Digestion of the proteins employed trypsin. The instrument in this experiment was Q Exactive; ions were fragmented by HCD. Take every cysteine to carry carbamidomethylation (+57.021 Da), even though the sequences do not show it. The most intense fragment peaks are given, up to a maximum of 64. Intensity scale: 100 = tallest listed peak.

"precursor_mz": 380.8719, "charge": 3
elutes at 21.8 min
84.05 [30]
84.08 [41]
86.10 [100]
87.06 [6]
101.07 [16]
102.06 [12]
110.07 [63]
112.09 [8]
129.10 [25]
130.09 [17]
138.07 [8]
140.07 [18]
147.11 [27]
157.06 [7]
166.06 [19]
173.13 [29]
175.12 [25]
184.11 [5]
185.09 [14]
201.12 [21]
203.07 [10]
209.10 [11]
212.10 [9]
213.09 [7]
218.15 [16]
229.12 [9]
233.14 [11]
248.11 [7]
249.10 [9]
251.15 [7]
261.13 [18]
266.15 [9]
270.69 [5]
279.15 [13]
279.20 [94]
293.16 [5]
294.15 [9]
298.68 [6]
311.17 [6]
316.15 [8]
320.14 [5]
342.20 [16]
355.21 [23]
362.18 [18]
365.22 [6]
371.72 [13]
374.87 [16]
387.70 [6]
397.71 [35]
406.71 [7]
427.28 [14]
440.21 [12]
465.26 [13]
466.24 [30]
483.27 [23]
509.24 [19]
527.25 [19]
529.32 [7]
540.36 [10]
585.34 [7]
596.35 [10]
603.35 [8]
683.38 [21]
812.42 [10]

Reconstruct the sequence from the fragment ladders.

For the precursor at m/z 380.8719 in charge state 3+, the neutral mass is 1139.594 Da.

The y ions, taken from the C-terminus, build up from water plus a proton (19.018):
y1 147.11: +128.09 = K
y2 218.15: +71.04 = A
y3 355.21: +137.06 = H
y4 483.27: +128.06 = Q
y5 596.35: +113.08 = L/I
y6 683.38: +87.03 = S
y7 812.42: +129.04 = E
What is left from the last y ion to MH+: 328.18 = unidentified residues

The steps fix [328.18 Da]ESLQHAK, where a mass stands for residues that they leave open. Each L may be isoleucine.

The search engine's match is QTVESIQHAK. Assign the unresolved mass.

328.18: QTV, 328.175 by calculation
Its calculated mass is 1139.593 Da, and the precursor gives 1139.594.

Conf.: 99%
Explained peaks:
Imm-E-H2O	84.05
Imm-K-NH3	84.08
Imm-L/I	86.10
a1+	101.07
Imm-E	102.06
Imm-H	110.07
y1-H2O+	129.10
y1-NH3+	130.09
y1+	147.11
y2-NH3+	201.12
internal-HA	209.10
b2-H2O+	212.10
b2-NH3+	213.09
y2+	218.15
internal-VE	229.12
y5++	298.68
b3-H2O+	311.17
internal-VES	316.15
y6++	342.20
y3+	355.21
p-H2O+++	374.87
y7-H2O++	397.71
y7++	406.71
b4-H2O+	440.21
y4-H2O+	465.26
y4-NH3+	466.24
y4+	483.27
b5-H2O+	527.25
y5+	596.35
y6+	683.38
y7+	812.42